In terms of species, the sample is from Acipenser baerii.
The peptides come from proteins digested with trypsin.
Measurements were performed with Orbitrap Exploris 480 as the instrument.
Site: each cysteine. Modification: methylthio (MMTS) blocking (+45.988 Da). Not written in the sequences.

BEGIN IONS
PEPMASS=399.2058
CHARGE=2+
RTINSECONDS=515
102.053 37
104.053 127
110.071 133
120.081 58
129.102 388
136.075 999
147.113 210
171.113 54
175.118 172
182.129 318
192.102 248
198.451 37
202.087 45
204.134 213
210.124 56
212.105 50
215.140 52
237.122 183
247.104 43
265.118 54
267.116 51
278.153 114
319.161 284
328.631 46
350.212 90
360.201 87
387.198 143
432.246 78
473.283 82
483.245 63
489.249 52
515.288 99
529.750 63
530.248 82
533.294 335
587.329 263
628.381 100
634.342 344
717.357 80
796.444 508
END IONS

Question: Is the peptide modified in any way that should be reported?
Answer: No, nothing to report.

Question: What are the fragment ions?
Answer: {"147.11": "y(1) +K", "204.13": "y(2) +G", "319.16": "y(3) +D", "432.25": "y(4) +I", "533.29": "y(5) +T", "634.34": "y(6) +T", "265.12": "b(2) +YT", "129.10": "y(1)-H2O", "515.29": "y(5)-H2O", "237.12": "a(2)", "215.14": "internal-TI", "136.08": "Y immonium"}

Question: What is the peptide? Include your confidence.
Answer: YTTIDGK
Confidence in the match: 99%

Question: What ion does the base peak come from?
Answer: The peak at m/z 136.075 is Y immonium: the immonium ion of tyrosine.